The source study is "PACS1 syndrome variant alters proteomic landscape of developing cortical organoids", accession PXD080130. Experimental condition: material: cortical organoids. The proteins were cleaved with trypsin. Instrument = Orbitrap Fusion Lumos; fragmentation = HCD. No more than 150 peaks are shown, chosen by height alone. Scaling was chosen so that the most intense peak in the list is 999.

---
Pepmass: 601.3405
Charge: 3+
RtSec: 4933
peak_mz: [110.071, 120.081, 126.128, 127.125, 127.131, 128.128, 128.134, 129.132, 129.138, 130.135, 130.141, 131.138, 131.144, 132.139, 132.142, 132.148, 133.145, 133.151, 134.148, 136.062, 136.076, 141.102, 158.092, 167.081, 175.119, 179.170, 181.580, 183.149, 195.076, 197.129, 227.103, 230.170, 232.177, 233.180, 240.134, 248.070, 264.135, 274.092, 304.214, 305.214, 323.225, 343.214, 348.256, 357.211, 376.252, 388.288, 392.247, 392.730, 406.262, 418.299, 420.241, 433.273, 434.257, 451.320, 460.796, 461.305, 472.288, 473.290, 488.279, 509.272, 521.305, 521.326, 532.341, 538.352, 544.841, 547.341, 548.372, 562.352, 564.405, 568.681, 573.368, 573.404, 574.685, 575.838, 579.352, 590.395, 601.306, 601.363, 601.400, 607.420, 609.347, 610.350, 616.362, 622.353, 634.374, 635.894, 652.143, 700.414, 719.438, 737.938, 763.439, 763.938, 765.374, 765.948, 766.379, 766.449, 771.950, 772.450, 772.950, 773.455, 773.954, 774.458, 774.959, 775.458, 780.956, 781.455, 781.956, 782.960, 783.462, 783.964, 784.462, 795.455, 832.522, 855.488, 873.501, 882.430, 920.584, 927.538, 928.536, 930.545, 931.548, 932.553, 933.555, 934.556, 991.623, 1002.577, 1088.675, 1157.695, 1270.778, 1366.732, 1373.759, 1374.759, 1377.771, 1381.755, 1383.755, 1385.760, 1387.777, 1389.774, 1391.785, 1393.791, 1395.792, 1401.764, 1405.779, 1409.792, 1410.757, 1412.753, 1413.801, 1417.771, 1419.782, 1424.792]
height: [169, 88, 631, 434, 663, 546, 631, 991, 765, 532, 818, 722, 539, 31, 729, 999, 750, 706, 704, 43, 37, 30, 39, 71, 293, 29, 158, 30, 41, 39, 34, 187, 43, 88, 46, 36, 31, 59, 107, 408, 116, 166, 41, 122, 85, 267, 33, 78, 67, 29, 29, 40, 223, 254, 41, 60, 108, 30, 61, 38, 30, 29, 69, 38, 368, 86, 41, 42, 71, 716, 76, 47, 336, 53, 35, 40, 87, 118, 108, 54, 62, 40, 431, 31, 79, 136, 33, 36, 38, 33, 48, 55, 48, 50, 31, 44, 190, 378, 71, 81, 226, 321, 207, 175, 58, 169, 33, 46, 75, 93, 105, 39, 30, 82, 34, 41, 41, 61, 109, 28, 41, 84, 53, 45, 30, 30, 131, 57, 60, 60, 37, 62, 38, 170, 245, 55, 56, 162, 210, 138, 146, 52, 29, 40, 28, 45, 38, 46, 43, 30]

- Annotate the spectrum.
  126.128 reporter ion | 127.125 reporter ion | 127.131 reporter ion | 128.128 reporter ion | 128.134 reporter ion | 129.132 reporter ion | 129.138 reporter ion | 130.135 reporter ion | 130.141 reporter ion | 131.138 reporter ion | 131.144 reporter ion | 132.139 reporter ion | 132.142 reporter ion | 132.148 reporter ion | 133.145 reporter ion | 133.151 reporter ion | 134.148 reporter ion | 158.092 y1-NH3 | 175.119 y1 | 240.134 int PAA | 304.214 y2++ | 305.214 whole tag | 406.262 a1 | 434.257 b1 | 460.796 y5++ | 544.841 y7++ | 547.341 b2 | 568.681 precursor-H3PO4+++ | 579.352 y8-H3PO4++ | 590.395 y2-NH3 | 607.420 y2 | 616.362 b3-H3PO4 | 635.894 y9-H3PO4++ | 719.438 y3-NH3 | 832.522 y4-NH3 | 855.488 b6-H3PO4 | 882.430 b5 | 920.584 y5 | 991.623 y6 | 1088.675 y7 | 1157.695 y8-H3PO4 | 1270.778 y9-H3PO4

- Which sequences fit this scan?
  1. [TMTpro]-ELS[Phospho]PAALEK[TMTpro]R: confident, 99%

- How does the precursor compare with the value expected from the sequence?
  The mass error is 0.0 ppm, as the calculated m/z is 601.3405.

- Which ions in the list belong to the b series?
  b1, b2 and b5.